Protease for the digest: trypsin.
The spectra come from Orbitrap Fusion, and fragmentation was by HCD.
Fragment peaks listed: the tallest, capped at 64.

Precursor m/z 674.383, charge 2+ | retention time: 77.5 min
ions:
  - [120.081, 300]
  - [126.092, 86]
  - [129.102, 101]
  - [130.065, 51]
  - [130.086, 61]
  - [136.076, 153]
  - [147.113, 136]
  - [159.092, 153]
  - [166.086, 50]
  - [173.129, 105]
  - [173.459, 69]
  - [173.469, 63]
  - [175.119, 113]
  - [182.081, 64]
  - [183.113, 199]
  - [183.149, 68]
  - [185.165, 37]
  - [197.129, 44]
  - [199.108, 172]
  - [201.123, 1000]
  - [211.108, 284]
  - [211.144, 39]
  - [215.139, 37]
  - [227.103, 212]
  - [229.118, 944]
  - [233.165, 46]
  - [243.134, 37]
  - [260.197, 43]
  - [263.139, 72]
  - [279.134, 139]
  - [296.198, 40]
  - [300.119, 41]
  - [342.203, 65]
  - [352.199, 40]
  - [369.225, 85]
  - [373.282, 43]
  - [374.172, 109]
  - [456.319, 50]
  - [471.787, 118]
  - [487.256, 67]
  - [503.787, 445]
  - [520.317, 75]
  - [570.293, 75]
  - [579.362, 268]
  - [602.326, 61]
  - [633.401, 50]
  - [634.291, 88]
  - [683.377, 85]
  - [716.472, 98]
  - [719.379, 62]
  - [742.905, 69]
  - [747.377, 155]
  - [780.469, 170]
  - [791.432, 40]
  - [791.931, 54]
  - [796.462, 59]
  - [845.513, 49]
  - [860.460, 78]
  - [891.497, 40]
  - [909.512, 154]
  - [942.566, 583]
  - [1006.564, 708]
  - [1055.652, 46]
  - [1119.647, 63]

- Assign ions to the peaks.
  y1 +K 147.113, y2 +L 260.197, y3 +L 373.282, y4 +M(+15.99) 520.317, y5 +L 633.401, y6 +F 780.469, y7 +E 909.512, y8 +P 1006.564, y8(2+) 503.787, y9 +I 1119.647, b2 +EV 229.118, b3 +I 342.203, y1-18 129.102, y1-17 130.086, y4-64 456.319, y6-64 716.472, y7-64 845.513, y7-18 891.497, y8-64 942.566, y8-64(2+) 471.787, y9-64 1055.652, b2-18 211.108, a2 201.123, int(IP-28) 183.149, int(PE-28) 199.108, int(IP) 211.144, int(PE) 227.103, int(PEF) 374.172, int(IPEF) 487.256, int(PEFLM(+15.99)) 634.291, int(PEFLM(+15.99)L) 747.377, Imm-F 120.081

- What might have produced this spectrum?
  1) EVIPEFLM(+15.99)LLK, 99%

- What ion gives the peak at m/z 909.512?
  For m/z 909.512, the assignment is y7: the last 7 residues (EFLMLLK), charge 1+.